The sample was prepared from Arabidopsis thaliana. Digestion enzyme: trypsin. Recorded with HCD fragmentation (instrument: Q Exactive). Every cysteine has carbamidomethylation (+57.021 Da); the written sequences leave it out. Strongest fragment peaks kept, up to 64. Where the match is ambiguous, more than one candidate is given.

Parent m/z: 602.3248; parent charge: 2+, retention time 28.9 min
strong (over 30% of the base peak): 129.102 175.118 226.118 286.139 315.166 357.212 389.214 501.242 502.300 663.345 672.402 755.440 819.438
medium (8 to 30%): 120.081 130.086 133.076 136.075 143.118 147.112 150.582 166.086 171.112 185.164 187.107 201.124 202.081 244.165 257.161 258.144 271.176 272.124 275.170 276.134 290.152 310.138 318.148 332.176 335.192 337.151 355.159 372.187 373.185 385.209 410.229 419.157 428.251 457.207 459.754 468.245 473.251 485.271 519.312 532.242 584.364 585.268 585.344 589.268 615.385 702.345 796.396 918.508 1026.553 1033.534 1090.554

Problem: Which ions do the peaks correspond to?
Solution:
147.112,y1 +K
275.170,y2 +Q
389.214,y3 +N
502.300,y4 +L
615.385,y5 +I
672.402,y6 +G
819.438,y7 +M[Oxidation]
410.229,y7²⁺
918.508,y8 +V
459.754,y8²⁺
1033.534,y9 +D
1090.554,y10 +G
171.112,b2 +LG
286.139,b3 +D
385.209,b4 +V
532.242,b5 +M[Oxidation]
589.268,b6 +G
702.345,b7 +I
129.102,y1-H2O
130.086,y1-NH3
257.161,y2-H2O
372.187,y3-NH3
485.271,y4-NH3
755.440,y7-CH4SO
1026.553,y10-CH4SO
468.245,b5-CH4SO
143.118,a2
258.144,a3
357.212,a4
272.124,internal GDV
318.148,internal M[Oxidation]GI
419.157,internal GDVM[Oxidation]

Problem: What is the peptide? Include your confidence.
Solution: LGDVM[Oxidation]GILNQK
Certainty: 99%

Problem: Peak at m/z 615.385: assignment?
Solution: m/z 615.385 is due to y5, that is, the last 5 residues (ILNQK), charge 1+.

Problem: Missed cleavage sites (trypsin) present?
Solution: There are none.